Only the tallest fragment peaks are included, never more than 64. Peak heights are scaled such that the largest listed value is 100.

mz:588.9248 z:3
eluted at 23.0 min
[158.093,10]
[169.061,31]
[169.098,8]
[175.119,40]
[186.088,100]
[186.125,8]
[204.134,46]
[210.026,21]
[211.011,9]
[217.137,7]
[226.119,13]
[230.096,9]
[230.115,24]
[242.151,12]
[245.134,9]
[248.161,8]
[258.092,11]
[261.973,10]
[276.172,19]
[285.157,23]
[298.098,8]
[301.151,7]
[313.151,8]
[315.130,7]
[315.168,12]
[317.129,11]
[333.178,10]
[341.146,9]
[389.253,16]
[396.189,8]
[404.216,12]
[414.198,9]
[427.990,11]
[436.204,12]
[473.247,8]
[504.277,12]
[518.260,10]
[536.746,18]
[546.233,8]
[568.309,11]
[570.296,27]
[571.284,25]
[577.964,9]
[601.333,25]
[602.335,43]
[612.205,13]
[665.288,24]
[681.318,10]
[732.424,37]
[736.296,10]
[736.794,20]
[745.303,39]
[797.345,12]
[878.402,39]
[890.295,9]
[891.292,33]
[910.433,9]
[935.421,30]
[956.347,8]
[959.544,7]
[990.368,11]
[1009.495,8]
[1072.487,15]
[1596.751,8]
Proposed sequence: FKC(cam)PC(cam)HGS(-h2o)QYNAEGK
Reliability: strong, 85%
Modifications: carbamidomethylation on C3, carbamidomethylation on C5 and dehydration on S8 | Error: +1.0 ppm | Matched intensity: 32% | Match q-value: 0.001 | Observed mass: 1763.753 Da | Order not fixed by the main ion series: F1-K2, P4-C5, S8-Q9, G14-K15
Annotation:
[158.093,10] n/a
[169.061,31] n/a
[169.098,8] n/a
[175.119,40] n/a
[186.088,100] n/a
[186.125,8] y2-H2O
[204.134,46] y2
[210.026,21] n/a
[211.011,9] n/a
[217.137,7] n/a
[226.119,13] n/a
[230.096,9] n/a
[230.115,24] n/a
[242.151,12] n/a
[245.134,9] n/a
[248.161,8] n/a
[258.092,11] n/a
[261.973,10] n/a
[276.172,19] b2
[285.157,23] n/a
[298.098,8] n/a
[301.151,7] n/a
[313.151,8] n/a
[315.130,7] internal-NAE
[315.168,12] y3-H2O
[317.129,11] n/a
[333.178,10] y3
[341.146,9] n/a
[389.253,16] n/a
[396.189,8] y7-H2O 2+
[404.216,12] y4
[414.198,9] n/a
[427.990,11] n/a
[436.204,12] b3
[473.247,8] n/a
[504.277,12] n/a
[518.260,10] y5
[536.746,18] y10 2+
[546.233,8] n/a
[568.309,11] n/a
[570.296,27] n/a
[571.284,25] n/a
[577.964,9] n/a
[601.333,25] n/a
[602.335,43] n/a
[612.205,13] n/a
[665.288,24] y12 2+
[681.318,10] y6
[732.424,37] n/a
[736.296,10] y13-H2O 2+
[736.794,20] y13-NH3 2+
[745.303,39] y13 2+
[797.345,12] n/a
[878.402,39] y8
[890.295,9] n/a
[891.292,33] n/a
[910.433,9] n/a
[935.421,30] y9
[956.347,8] n/a
[959.544,7] n/a
[990.368,11] n/a
[1009.495,8] n/a
[1072.487,15] y10
[1596.751,8] n/a

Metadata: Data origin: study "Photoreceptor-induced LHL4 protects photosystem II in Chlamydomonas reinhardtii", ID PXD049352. The sample under study is from Chlamydomonas reinhardtii. The study examines how the LHC-like protein LHL4, induced by UV-B and blue light photoreceptor signalling in Chlamydomonas reinhardtii, protects photosystem II under light stress. Crosslinking mass spectrometry was applied to LHL4-containing blue native gel bands from thylakoids to map its interaction with monomeric photosystem II core complexes. Cleavage enzyme: trypsin. Instrument: Orbitrap Exploris 480.